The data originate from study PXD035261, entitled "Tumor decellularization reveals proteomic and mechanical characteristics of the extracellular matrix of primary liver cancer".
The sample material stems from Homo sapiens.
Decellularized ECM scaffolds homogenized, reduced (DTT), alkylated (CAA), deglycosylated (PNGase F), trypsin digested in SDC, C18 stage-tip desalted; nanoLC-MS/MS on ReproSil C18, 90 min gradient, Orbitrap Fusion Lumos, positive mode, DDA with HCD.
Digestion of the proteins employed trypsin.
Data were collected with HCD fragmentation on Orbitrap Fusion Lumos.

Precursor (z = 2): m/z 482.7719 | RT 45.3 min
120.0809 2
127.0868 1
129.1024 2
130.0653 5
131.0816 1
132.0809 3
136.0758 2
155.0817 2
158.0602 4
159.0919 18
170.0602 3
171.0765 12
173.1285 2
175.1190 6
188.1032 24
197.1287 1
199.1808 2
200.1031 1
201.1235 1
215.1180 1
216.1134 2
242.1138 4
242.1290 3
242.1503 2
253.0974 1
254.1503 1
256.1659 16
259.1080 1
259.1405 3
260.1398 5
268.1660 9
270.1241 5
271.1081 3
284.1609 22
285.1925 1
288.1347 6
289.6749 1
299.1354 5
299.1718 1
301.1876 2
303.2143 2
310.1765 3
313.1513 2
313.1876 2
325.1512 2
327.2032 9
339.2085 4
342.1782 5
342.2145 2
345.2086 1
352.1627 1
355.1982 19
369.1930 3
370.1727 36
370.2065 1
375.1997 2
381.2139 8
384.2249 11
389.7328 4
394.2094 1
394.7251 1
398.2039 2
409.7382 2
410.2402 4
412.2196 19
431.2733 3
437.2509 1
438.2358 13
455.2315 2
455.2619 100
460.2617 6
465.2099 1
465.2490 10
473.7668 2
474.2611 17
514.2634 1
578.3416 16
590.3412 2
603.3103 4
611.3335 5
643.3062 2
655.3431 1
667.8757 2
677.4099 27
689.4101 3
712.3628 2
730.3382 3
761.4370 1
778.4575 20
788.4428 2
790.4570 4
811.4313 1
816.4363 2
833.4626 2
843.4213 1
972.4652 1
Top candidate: WTVFQKR - secure, 99%
Mods: none
Calculated mass: 963.5290 Da
Matched intensity: 24%
Backbone bonds with an ion: 6 of 6
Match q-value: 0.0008
Neutral mass: 963.529 Da
Matched peaks:
175.1190,y1+
303.2143,y2+
431.2733,y3+
578.3416,y4+
289.6749,y4++
677.4099,y5+
339.2085,y5++
778.4575,y6+
389.7328,y6++
288.1347,b2+
761.4370,y6-NH3+
270.1241,b2-H2O+
369.1930,b3-H2O+
260.1398,a2+
473.7668,prec-H2O++
474.2611,prec-NH3++
120.0809,imm F
159.0919,imm W